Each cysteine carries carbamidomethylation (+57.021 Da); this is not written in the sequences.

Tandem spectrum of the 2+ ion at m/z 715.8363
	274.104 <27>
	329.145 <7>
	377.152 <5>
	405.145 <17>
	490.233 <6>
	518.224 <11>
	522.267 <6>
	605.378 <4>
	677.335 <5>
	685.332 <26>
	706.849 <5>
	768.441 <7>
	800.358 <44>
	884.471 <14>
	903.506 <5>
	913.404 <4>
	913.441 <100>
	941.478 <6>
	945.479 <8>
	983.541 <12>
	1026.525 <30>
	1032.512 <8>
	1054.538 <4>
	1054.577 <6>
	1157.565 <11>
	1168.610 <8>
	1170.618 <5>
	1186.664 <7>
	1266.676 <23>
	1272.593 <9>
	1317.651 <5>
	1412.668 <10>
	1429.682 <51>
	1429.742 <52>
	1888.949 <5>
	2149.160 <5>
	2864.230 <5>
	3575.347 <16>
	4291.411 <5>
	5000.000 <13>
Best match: SADMILDYEFAR (almost certain, 99%)
Modified residues: none
Calculated monoisotopic mass: 1429.6548 Da
Error: +2.3 ppm
Matched intensity: 49%
Bonds covered: 7 of 11
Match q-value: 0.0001
Observed mass: 1429.658 Da
Interpreted peaks:
	274.104 <27> b3
	329.145 <7> ?
	377.152 <5> a4
	405.145 <17> b4
	490.233 <6> a5
	518.224 <11> b5
	522.267 <6> y4
	605.378 <4> ?
	677.335 <5> ?
	685.332 <26> y5
	706.849 <5> ?
	768.441 <7> ?
	800.358 <44> y6
	884.471 <14> ?
	903.506 <5> ?
	913.404 <4> ?
	913.441 <100> y7
	941.478 <6> ?
	945.479 <8> ?
	983.541 <12> ?
	1026.525 <30> y8
	1032.512 <8> ?
	1054.538 <4> ?
	1054.577 <6> ?
	1157.565 <11> y9
	1168.610 <8> ?
	1170.618 <5> ?
	1186.664 <7> ?
	1266.676 <23> ?
	1272.593 <9> y10
	1317.651 <5> ?
	1412.668 <10> ?
	1429.682 <51> ?
	1429.742 <52> ?
	1888.949 <5> ?
	2149.160 <5> ?
	2864.230 <5> ?
	3575.347 <16> ?
	4291.411 <5> ?
	5000.000 <13> ?

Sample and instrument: Origin (species): Adineta vaga. Conditions of this sample: material: whole animal soluble protein extract. Proteins were proteolysed with trypsin. The instrument was timsTOF Pro.